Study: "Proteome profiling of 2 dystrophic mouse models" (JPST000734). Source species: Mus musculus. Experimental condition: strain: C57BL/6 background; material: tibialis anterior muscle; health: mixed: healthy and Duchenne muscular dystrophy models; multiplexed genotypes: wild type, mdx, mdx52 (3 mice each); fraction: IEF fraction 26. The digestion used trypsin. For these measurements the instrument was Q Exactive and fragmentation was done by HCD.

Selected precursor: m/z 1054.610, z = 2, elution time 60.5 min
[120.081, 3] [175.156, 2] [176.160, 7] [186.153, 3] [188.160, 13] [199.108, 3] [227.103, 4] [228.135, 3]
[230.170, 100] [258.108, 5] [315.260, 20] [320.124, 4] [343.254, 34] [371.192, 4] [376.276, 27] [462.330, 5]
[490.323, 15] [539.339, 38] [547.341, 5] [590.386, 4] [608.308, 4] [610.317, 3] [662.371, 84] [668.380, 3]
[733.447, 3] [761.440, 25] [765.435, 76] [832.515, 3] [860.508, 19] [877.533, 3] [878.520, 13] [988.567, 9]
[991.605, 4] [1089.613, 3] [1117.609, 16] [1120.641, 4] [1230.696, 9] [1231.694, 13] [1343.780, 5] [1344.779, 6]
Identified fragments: 376.28 -> y1 +K[TMT6plex], 539.34 -> y2 +Y, 668.38 -> y3 +E, 765.44 -> y4 +P, 878.52 -> y5 +L, 991.61 -> y6 +L, 1120.64 -> y7 +E, 343.25 -> b1 +[TMT6plex]-L, 490.32 -> b2 +F, 547.34 -> b3 +G, 662.37 -> b4 +D, 761.44 -> b5 +V, 860.51 -> b6 +V, 988.57 -> b7 +Q, 1117.61 -> b8 +E, 1230.70 -> b9 +L, 1343.78 -> b10 +L, 315.26 -> a1, 462.33 -> a2, 733.45 -> a5, 832.52 -> a6, 1089.61 -> a8, 199.11 -> int PE-28, 227.10 -> int PE, 228.14 -> int VQ, 258.11 -> int QE, 320.12 -> int FGD, 371.19 -> int QEL, 120.08 -> imm. F, 230.17 -> whole tag, 1344.78 -> b10 M+1
Candidates:
1) [TMT6plex]-LFGDVVQELLPEYK[TMT6plex] - confident
Molecular formula: C94[13C]8H160N18[15N]2O27
Calculated mass: 2107.1971 Da
Share of listed intensity explained: 91%
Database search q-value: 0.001
Neutral mass: 2107.205 Da
Order not shown by the fragments: none